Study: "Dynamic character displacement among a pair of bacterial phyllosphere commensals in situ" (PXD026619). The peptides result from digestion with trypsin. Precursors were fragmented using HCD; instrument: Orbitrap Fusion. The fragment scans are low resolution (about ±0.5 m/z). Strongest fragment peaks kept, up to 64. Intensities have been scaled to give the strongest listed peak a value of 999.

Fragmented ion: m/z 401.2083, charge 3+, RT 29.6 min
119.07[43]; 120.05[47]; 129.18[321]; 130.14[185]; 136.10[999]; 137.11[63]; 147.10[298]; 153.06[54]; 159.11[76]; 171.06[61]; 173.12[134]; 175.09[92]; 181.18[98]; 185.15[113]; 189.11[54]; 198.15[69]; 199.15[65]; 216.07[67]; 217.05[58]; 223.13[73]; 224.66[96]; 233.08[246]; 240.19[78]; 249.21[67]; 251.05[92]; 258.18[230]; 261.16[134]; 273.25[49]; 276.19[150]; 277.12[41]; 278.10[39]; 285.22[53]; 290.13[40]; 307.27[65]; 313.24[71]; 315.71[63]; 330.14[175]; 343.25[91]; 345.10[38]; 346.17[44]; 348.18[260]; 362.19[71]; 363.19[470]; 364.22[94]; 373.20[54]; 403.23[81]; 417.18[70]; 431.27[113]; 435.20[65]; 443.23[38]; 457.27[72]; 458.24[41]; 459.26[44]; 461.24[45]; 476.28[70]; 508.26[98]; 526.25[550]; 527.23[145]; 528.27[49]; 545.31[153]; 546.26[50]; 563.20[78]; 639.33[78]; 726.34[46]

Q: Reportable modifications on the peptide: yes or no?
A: No reportable modification.

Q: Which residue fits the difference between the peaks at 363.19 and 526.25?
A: The peaks are 163.06 apart, matching tyrosine (Y) with residue mass 163.06.

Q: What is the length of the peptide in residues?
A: Residue count: 10.

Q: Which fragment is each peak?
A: y1 +K at 147.10, y2 +E at 276.19, y3 +S at 363.19, y4 +Y at 526.25, y5 +L at 639.33, y6 +S at 726.34, b2 +KS at 216.07, b3 +P at 313.24, b4 +Y at 476.28, b5 +S at 563.20, y1-H2O at 129.18, y2-H2O at 258.18, y4-H2O at 508.26, b2-H2O at 198.15, b4-NH3 at 459.26, b5-H2O at 545.31, a3 at 285.22, immonium Y at 136.10, y3 13C at 364.22, y4 13C at 527.23, b5-H2O 13C at 546.26

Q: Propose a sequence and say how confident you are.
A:
1) KSPYSLYSEK - very strong